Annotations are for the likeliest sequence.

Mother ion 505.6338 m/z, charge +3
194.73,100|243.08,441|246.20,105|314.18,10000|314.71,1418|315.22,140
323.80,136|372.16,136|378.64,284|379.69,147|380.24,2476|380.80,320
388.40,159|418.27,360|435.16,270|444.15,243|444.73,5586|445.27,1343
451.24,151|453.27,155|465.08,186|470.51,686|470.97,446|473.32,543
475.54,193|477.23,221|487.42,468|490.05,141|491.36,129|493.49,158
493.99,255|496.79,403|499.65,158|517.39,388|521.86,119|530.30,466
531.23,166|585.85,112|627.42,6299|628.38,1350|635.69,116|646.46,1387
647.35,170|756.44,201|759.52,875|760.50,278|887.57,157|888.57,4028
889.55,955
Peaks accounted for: y7^2 = 314.18 | y8^2 = 378.64 | b4^2 = 380.24 | b1 = 418.27 | y9^2 = 435.16 | b5^2 = 444.73 | y5 = 473.32 | b2 = 517.39 | y6 = 530.30 | y6 M+1 = 531.23 | y7 = 627.42 | b3 = 646.46 | b3 M+1 = 647.35 | y8 = 756.44 | b4 = 759.52 | b4 M+1 = 760.50 | b5 = 888.57 | b5 M+1 = 889.55
Likeliest peptide: (+304.21)-IVELEPGGAVAR (prob. 0.99)
Mods: a TMTpro tag on the N-terminus; Precursor mass error: +0.5 ppm; Bonds covered: 7 of 11; Protein: Acetolactate synthase small subunit (KY5_5672, A0A291QFX6); Protein positions: 75-86; Measured neutral mass: 1513.880 Da

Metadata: In terms of species, the sample is from Streptomyces formicae. The sample: material: whole-cell biomass; medium: SFM agar; time: 5 days growth. The proteins underwent trypsin digestion. Mass spectrometer Orbitrap Eclipse, fragmentation CID. MS2 resolution: low (0.5 m/z tolerance).